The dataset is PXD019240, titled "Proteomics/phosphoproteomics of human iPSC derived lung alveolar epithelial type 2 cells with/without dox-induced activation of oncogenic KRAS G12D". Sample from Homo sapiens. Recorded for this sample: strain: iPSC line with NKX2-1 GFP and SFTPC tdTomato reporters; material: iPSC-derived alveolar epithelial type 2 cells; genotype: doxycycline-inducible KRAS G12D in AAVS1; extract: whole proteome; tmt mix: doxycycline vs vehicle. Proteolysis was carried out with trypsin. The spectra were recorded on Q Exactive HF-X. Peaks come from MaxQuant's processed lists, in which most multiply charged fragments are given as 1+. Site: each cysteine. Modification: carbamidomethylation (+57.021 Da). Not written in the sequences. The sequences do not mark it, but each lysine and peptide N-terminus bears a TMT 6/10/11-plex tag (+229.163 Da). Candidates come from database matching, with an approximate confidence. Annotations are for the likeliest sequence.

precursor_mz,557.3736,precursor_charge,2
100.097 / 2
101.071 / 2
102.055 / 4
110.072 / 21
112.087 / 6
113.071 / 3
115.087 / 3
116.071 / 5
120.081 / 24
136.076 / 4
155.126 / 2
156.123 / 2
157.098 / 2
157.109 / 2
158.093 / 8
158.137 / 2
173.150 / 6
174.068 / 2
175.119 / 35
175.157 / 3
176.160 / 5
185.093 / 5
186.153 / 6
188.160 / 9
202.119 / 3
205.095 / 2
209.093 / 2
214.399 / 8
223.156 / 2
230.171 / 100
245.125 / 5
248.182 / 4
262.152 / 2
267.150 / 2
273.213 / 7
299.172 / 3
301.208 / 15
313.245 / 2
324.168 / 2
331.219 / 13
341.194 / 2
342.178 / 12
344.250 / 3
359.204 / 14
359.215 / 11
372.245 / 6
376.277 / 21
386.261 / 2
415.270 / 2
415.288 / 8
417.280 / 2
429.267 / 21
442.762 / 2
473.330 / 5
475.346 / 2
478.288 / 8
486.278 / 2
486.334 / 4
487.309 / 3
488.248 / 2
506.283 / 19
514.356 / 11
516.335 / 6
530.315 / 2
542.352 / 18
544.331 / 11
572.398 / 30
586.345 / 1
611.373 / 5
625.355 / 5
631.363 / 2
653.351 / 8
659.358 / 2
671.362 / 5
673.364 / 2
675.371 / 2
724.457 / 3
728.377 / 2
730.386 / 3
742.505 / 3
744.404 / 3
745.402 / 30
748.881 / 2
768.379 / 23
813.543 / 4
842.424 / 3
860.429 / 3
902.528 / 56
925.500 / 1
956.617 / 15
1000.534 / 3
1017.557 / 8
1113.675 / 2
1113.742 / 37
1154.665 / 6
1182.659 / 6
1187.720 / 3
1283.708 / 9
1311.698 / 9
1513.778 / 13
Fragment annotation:
376.277 y1
475.346 y2
572.398 y3
742.505 y5
813.543 y6
301.208 b1
372.245 b2
429.267 b3
542.352 b4
273.213 a1
344.250 a2
514.356 a4
1113.742 prec
230.171 cleaved tag
Ranking:
* AAGLPVK - very likely, 95%
Chemical formula: C46[13C]8H94N10[15N]2O12 | Error: +0.3 ppm | Protein match: Major centromere autoantigen B (CENPB, P07199) | Position in protein: 90-96 | Taxon: Homo sapiens | Stretches of unproven order: none